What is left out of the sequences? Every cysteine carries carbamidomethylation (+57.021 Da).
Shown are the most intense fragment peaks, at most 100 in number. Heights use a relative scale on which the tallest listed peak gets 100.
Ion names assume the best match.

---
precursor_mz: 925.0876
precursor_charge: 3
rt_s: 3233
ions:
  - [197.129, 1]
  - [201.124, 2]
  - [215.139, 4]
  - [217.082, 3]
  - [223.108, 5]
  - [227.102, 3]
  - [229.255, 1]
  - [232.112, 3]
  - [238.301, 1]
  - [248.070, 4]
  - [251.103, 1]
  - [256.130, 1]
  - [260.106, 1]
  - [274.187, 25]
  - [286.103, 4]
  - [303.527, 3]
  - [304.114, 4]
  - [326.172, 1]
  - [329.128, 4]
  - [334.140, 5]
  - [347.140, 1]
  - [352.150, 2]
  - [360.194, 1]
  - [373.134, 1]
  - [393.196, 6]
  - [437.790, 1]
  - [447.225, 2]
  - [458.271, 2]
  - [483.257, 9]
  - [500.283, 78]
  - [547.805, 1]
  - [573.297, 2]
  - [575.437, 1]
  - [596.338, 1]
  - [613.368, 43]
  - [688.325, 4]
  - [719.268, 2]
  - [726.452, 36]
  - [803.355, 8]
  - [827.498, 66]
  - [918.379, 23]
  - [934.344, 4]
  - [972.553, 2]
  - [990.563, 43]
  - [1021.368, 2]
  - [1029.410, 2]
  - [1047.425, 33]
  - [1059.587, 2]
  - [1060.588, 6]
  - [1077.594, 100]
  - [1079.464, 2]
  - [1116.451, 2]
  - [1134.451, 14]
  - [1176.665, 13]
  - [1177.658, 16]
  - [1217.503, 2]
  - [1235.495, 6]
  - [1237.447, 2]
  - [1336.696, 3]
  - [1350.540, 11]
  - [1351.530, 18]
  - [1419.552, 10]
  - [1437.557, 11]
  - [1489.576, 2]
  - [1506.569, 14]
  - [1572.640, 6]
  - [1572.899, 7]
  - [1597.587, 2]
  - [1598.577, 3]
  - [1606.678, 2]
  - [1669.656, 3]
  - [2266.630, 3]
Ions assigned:
m/z 274.19: y2
m/z 500.28: y4
m/z 613.37: y5
m/z 726.45: y6
m/z 827.50: y7
m/z 990.56: y8
m/z 1077.59: y9
m/z 1176.67: y10
m/z 1336.70: y11
m/z 201.12: b2
m/z 458.27: b4
m/z 573.30: b5
m/z 688.33: b6
m/z 803.36: b7
m/z 918.38: b8
m/z 1047.43: b9
m/z 1134.45: b10
m/z 1235.50: b11
m/z 1350.54: b12
m/z 1437.56: b13
m/z 1597.59: b14
m/z 483.26: y4-NH3
m/z 596.34: y5-NH3
m/z 972.55: y8-H2O
m/z 1059.59: y9-H2O
m/z 1029.41: b9-H2O
m/z 1116.45: b10-H2O
m/z 1217.50: b11-H2O
m/z 1419.55: b13-H2O
m/z 197.13: int TI-H2O
m/z 215.14: int TI
m/z 217.08: int ES
m/z 223.11: int SY-CO
m/z 227.10: int PE
m/z 232.11: int CV-CO
m/z 248.07: int SC
m/z 251.10: int SY
m/z 260.11: int CV
m/z 286.10: int STD-H2O
m/z 304.11: int STD
m/z 326.17: int PEV
m/z 329.13: int SCV-H2O
m/z 334.14: int SYT-H2O
m/z 347.14: int SCV
m/z 352.15: int SYT
m/z 1177.66: y10 iso1
m/z 1598.58: b14 iso1
Likeliest peptide: LSTRDDDDESTDSCVSYTILPEVR
Chance of being right: 0.99
Precursor mass error: +0.5 ppm
Measured neutral mass: 2772.241 Da

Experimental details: The sample material stems from Schistosoma mansoni. Sample details: material: esophageal fragment; time: adult, 45 days after mouse infection. Proteins were proteolysed with trypsin.